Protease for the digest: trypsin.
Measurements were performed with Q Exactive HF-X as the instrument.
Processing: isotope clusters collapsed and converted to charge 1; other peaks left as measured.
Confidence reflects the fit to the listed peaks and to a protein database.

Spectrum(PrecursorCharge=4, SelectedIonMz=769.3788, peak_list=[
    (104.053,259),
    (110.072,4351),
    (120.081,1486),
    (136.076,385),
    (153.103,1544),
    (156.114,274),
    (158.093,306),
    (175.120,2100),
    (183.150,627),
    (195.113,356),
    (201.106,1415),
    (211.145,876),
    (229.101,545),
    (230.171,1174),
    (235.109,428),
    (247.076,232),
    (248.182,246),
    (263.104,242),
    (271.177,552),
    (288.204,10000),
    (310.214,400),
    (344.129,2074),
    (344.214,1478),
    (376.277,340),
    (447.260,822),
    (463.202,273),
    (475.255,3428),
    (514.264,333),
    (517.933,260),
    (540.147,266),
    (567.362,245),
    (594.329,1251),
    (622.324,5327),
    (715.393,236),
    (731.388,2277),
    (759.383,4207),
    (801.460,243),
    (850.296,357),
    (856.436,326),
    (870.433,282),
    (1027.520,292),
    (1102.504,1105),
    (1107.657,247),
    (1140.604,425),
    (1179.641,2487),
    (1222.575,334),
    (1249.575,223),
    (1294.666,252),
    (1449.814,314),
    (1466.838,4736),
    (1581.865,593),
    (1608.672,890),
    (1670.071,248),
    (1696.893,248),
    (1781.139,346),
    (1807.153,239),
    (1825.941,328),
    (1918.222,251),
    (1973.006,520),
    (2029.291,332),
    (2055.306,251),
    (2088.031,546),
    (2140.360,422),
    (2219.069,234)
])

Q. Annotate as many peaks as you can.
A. 288.204 y2 | 622.324 b3 | 1466.838 y12 | 110.072 Imm-H | 759.383 b4 | 475.255 b2 | 731.388 a4 | 175.120 y1 | 344.129 int PMD | 120.081 Imm-F | 344.214 b1 | 201.106 int PM-28 | 594.329 a3 | 230.171 whole tag | 1102.504 b7 | 1608.672 b11 | 211.145 int PL | 447.260 a2 | 183.150 int PL-28 | 1581.865 y13 | 271.177 y2-17 | 2088.031 y17 | 229.101 int PM | 1973.006 y16 | 235.109 int DF-28 | 1140.604 y9-17 | 310.214 int PLV | 514.264 y4-18 | 1825.941 y15 | 856.436 b5 | 1449.814 y12-17 | 158.093 y1-17 | 1027.520 y8-17 | 104.053 Imm-M | 1696.893 y14 | 801.460 y6 | 263.104 int DF | 2219.069 y18 | 247.076 int MD | 1249.575 b8

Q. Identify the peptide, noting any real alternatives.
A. (tmt)-NMFHPMDFEDDPLVLNEIREDLR
Probability correct: 0.99

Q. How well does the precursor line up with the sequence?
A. The theoretical m/z is 769.3783, which gives an error of +0.7 ppm.

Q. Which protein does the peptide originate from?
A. 17S U2 SnRNP complex component HTATSF1 (HTATSF1, O43719), residues 270 to 292.